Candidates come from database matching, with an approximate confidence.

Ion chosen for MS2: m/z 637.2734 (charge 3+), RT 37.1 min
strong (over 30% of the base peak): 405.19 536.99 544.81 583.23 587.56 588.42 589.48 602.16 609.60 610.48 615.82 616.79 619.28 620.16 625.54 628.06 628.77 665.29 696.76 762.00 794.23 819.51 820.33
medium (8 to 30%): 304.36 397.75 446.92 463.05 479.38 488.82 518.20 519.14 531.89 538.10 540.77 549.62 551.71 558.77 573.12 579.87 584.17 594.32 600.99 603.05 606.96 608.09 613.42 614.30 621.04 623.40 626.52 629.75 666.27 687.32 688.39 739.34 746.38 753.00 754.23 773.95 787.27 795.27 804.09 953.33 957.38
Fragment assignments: 405.19 [y3]; 819.51 [y12++]; 589.48 [y13+++]; 762.00 [y11++]; 696.76 [b11++]; 794.23 [y6]; 665.29 [y5]; 558.77 [b9++]; 623.40 [b10++]; 804.09 [b13++]; 518.20 [y4]; 795.27 [y6 M+1]; 953.33 [b8]; 957.38 [y7]; 666.27 [y5 M+1]; 479.38 [y7++]
Match: SGQDM[+15.9949]RDFYEM[+15.9949]LTER
Confidence: 99%
PTMs: oxidation on M5 and oxidation on M11
Mass error: +0.1 ppm
Backbone bonds with an ion: 9 of 14
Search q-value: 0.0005
Species: Mus musculus
Observed mass: 1908.798 Da
Order taken from the database: S1-G2, M5-F8, E14-R15

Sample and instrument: Taxon: Mus musculus. Recorded for this sample: strain: male embryonic stem cells, Xist-TetOP; material: differentiating embryonic stem cells; treatment: doxycycline (Xist induction); dose: 1.5 µg/ml; time: day 3 of differentiation; medium: LIF withdrawal differentiation medium (DMEM, 10% FBS); extract: Xist ChIRP pull-down, SDS-PAGE separated. The proteins underwent trypsin digestion. MS used: LTQ Orbitrap Velos. Fragment masses are of low resolution, good to about 0.5 m/z.